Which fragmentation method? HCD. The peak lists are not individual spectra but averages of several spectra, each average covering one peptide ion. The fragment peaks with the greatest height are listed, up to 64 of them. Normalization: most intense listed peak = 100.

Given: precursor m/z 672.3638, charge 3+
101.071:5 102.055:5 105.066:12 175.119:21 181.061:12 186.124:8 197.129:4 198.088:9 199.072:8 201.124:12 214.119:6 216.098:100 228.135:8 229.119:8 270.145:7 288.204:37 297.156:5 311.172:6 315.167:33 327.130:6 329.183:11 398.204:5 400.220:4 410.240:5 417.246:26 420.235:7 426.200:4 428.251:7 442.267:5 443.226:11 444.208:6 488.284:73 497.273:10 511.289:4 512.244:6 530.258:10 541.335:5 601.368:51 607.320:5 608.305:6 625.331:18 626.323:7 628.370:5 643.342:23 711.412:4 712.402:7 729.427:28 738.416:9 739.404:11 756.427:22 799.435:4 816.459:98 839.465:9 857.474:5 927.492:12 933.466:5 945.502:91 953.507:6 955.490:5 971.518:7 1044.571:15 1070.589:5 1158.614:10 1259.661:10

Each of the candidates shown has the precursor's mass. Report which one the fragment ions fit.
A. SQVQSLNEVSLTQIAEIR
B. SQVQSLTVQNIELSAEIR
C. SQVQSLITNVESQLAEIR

Chosen: C (SQVQSLITNVESQLAEIR).

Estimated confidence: almost certain, 99%
Annotation: {"175.119": "y1", "288.204": "y2", "417.246": "y3", "488.284": "y4", "601.368": "y5", "729.427": "y6", "816.459": "y7", "945.502": "y8", "1044.571": "y9", "1158.614": "y10", "1259.661": "y11", "216.098": "b2", "315.167": "b3", "443.226": "b4", "530.258": "b5", "643.342": "b6", "756.427": "b7", "857.474": "b8", "971.518": "b9", "1070.589": "b10", "400.220": "y3-17", "711.412": "y6-18", "712.402": "y6-17", "799.435": "y7-17", "927.492": "y8-18", "198.088": "b2-18", "199.072": "b2-17", "297.156": "b3-18", "426.200": "b4-17", "512.244": "b5-18", "625.331": "b6-18", "738.416": "b7-18", "739.404": "b7-17", "839.465": "b8-18", "953.507": "b9-18", "186.124": "NV-28 internal", "201.124": "SL internal", "214.119": "NV internal", "228.135": "QV internal", "229.119": "VE internal", "311.172": "QSL-18 internal", "329.183": "QSL internal", "428.251": "VQSL internal", "442.267": "QSLI internal", "444.208": "TNVE internal", "101.071": "Imm-Q", "102.055": "Imm-E"}